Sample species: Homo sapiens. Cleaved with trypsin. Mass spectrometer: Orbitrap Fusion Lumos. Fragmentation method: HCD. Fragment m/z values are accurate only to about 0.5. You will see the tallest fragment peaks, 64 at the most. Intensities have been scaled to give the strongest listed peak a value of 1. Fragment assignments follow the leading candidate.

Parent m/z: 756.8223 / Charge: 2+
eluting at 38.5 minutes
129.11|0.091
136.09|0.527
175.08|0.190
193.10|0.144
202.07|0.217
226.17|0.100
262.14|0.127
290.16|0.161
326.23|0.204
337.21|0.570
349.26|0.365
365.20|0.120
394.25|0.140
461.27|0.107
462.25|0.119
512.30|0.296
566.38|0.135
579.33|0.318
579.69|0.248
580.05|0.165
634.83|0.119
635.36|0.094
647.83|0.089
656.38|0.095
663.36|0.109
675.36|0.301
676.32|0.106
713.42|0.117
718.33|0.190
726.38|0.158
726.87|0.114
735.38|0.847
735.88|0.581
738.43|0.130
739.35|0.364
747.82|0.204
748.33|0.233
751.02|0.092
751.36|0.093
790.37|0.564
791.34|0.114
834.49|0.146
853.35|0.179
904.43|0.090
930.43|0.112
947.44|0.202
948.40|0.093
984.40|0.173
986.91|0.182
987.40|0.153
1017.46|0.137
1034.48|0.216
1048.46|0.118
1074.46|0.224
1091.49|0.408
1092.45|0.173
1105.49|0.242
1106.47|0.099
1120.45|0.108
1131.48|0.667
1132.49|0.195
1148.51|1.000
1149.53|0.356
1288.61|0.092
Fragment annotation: 175.08 [y1], 262.14 [y2], 349.26 [y3], 512.30 [y4], 675.36 [y5], 790.37 [y6], 947.44 [y7], 1034.48 [y8], 1091.49 [y9], 1148.51 [y10], 656.38 [y11²⁺], 713.42 [y13²⁺], 202.07 [b3], 365.20 [b4], 930.43 [y7-NH3], 1017.46 [y8-NH3], 1074.46 [y9-NH3], 1131.48 [y10-NH3], 461.27 [b6-H2O], 984.40 [b10-NH3], 337.21 [a4], 394.25 [a5], 747.82 [p-H2O²⁺], 136.09 [imm Y], 676.32 [y5 isotope], 791.34 [y6 isotope], 948.40 [y7 isotope], 1092.45 [y9 isotope], 1132.49 [y10-NH3 isotope], 1149.53 [y10 isotope]
Top hit: SGGYGGSR[Deamidated]DYYSSR
Est. probability: 0.90
Alternative assignments: nothing close
Mods: citrullination on R8; Formula: C63H89N19O25; Calculated monoisotopic mass: 1511.6277 Da; Mass error: +1.6 ppm; Explained intensity: 56%; Bonds covered: 12 of 13; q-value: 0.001; Protein: Cold-inducible RNA-binding protein (CIRBP, Q14011); Protein positions: 132-145; Observed mass: 1511.630 Da; Stretches of unproven order: none